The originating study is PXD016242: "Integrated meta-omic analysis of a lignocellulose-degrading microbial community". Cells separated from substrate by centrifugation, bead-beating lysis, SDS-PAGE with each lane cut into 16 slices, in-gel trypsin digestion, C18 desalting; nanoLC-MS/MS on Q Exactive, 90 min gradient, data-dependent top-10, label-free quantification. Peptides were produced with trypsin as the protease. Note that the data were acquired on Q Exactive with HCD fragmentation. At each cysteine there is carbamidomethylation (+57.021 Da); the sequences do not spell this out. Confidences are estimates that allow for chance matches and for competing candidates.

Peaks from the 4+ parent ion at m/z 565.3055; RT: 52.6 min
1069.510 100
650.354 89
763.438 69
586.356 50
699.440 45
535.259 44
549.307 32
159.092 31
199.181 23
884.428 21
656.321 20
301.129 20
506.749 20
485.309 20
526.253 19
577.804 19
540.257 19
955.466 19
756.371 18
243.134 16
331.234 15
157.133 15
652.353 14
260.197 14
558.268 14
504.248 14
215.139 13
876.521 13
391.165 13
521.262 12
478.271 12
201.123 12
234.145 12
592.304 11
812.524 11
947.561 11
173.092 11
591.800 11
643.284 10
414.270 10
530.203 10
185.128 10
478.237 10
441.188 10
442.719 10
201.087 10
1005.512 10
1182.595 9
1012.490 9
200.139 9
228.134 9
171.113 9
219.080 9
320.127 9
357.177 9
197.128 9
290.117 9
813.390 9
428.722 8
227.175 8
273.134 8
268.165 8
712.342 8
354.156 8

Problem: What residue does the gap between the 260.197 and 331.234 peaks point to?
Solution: Delta = 71.037; match: alanine (A) (residue mass 71.037).

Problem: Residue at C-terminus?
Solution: K = lysine.

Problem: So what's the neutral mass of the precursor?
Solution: In daltons, 2257.193, from (m/z − 1.00728) × 4.

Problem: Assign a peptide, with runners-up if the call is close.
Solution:
- SM[Oxidation]TGHLLGAAGGIEAIITAM[Oxidation]ALK	95%

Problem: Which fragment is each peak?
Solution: 157.133 internal AI-CO | 171.113 internal LG | 173.092 internal TA | 185.128 internal AI | 197.128 internal IT-H2O | 199.181 internal LL-CO | 201.087 internal EA | 215.139 internal IT | 219.080 internal AM[Oxidation] | 227.175 internal LL | 228.134 internal GGI | 243.134 internal IE | 260.197 y2 | 290.117 internal AM[Oxidation]A | 320.127 internal TAM[Oxidation] | 331.234 y3 | 357.177 internal GGIE | 391.165 internal TAM[Oxidation]A | 414.270 y4-CH4SO | 442.719 b9^2+ | 478.237 b10^2+ | 478.271 y4 | 485.309 y5-CH4SO | 506.749 b11^2+ | 526.253 b12-H2O^2+ | 530.203 b5 | 535.259 b12^2+ | 549.307 y5 | 586.356 y6-CH4SO | 591.800 b13^2+ | 592.304 b13^2+ isotope | 643.284 b6 | 650.354 y6 | 656.321 b14^2+ | 699.440 y7-CH4SO | 756.371 b7 | 763.438 y7 | 812.524 y8-CH4SO | 813.390 b8 | 876.521 y8 | 884.428 b9 | 947.561 y9 | 955.466 b10 | 1005.512 b12-CH4SO | 1012.490 b11 | 1069.510 b12 | 1182.595 b13

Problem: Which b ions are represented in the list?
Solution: b5, b6, b7, b8, b9, b10, b11, b12, b13 and b14.